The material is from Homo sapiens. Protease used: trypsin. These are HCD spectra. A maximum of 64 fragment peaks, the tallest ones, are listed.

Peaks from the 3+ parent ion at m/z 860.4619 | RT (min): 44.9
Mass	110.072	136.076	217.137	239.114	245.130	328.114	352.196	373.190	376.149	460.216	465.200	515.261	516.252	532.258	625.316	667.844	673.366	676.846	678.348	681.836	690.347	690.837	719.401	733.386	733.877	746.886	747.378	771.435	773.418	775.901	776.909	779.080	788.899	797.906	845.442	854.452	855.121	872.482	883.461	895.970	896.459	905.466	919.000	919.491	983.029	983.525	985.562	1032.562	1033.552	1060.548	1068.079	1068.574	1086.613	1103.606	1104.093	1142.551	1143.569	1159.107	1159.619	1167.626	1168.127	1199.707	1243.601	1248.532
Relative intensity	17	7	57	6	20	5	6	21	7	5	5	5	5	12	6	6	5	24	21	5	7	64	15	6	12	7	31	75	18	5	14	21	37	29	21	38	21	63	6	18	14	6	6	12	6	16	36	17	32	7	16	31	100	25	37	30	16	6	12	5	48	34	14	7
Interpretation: MIQAAVQQ(+0.98)RDTHLTITPTVLGER
Chance of being right: 50%
Also possible: MIQAAVQ(+0.98)QRDTHLTITPTVLGER, probability 35%
Neutral mass: 2578.364 Da
Peak annotations for the leading candidate:
771.435: y_7+
872.482: y_8+
985.562: y_9+
1086.613: y_10+
1199.707: y_11+
719.401: y_13++
776.909: y_14++
919.491: y_16++
983.525: y_17++
1068.574: y_19++
1104.093: y_20++
1168.127: y_21++
779.080: y_21+++
245.130: b_2+
373.190: b_3+
515.261: b_5+
1142.551: b_10+
1243.601: b_11+
690.837: b_12++
747.378: b_13++
797.906: b_14++
854.452: b_15++
1159.107: y_21-H2O++
1159.619: y_21-NH3++
681.836: b_12-H2O++
788.899: b_14-H2O++
845.442: b_15-H2O++
895.970: b_16-H2O++
896.459: b_16-NH3++
217.137: a_2+
239.114: internal TH
352.196: internal THL
110.072: Imm-H